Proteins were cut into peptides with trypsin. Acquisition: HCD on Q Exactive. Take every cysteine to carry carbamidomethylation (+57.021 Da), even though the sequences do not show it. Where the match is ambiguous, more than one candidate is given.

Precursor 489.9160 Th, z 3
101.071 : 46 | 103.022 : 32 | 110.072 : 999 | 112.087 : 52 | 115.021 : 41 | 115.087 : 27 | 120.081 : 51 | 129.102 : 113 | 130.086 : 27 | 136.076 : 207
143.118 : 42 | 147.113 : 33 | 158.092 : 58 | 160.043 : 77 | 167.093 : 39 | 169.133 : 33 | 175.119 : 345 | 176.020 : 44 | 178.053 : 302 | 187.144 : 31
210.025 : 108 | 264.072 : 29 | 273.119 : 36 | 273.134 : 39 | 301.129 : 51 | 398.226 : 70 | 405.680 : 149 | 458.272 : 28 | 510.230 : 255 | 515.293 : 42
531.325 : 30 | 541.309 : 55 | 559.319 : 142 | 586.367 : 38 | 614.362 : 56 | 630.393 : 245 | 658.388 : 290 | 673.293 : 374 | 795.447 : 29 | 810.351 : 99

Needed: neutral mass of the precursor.
Using (m/z − 1.00728) × 3, the mass is 1466.726 Da.

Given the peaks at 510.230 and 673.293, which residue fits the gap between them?
Gap of 163.063 observed, consistent with residue mass 163.063 for tyrosine (Y).

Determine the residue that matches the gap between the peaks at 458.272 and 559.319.
The step is 101.047; threonine (T) has residue mass 101.048 and matches it.

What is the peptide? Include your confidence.
RVTTTVHYGYDR
Match probability: 99%
Not ruled out: none

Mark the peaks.
110.072	imm H
112.087	imm R-17
120.081	b2-17(2+)
136.076	imm Y
158.092	y1-17
175.119	y1
273.119	y2-17
273.134	int. HY-28
301.129	int. HY
398.226	b7(2+)
405.680	y6(2+)
458.272	b4
510.230	y4
531.325	a5
541.309	b5-18
559.319	b5
630.393	a6
658.388	b6
673.293	y5
795.447	b7
810.351	y6

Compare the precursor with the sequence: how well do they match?
Taking 489.9162 as the calculated m/z, the error equals -0.3 ppm.

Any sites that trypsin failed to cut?
Count: 1. Location: after R1.

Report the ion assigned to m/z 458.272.
Peak m/z 458.272 -> b4: the first 4 residues (RVTT), charge 1+.

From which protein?
VWFD domain-containing protein (BOX15_Mlig026472g1, A0A267H9D8), residues 46 to 57 (not unique: other genes encoding it, 2).